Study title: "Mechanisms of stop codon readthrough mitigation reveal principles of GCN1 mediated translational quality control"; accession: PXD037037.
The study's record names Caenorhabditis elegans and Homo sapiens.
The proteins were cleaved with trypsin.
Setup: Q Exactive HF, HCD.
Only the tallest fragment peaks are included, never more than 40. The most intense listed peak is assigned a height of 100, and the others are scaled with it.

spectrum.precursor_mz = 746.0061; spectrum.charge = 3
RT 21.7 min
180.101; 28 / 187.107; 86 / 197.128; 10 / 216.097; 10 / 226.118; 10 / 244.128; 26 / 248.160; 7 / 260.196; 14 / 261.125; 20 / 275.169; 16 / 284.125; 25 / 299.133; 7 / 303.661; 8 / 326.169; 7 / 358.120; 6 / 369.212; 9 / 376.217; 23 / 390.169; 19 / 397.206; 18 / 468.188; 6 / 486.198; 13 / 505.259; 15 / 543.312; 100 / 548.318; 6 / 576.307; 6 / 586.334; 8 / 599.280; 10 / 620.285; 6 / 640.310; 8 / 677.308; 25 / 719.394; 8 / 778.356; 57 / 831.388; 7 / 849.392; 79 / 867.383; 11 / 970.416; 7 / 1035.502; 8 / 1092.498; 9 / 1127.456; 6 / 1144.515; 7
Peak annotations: 275.17 y3 +GAK, 376.22 y4 +T, 505.26 y5 +E, 620.29 y6 +D, 677.31 y7 +G, 778.36 y8 +T, 849.39 y9 +A, 1035.50 y10 +K[Carboxymethyl], 867.38 y18++, 261.13 b2 +LM[Oxidation], 390.17 b3 +E, 640.31 b5 +LH, 970.42 b9, 180.10 y4-NH3++, 244.13 y5-H2O++, 831.39 y9-H2O, 197.13 b2-CH4SO, 326.17 b3-CH4SO
Interpretation: LM[Oxidation]ELHGEGSSSGK[Carboxymethyl]ATGDETGAK
P(correct): 75%
Next best: nothing close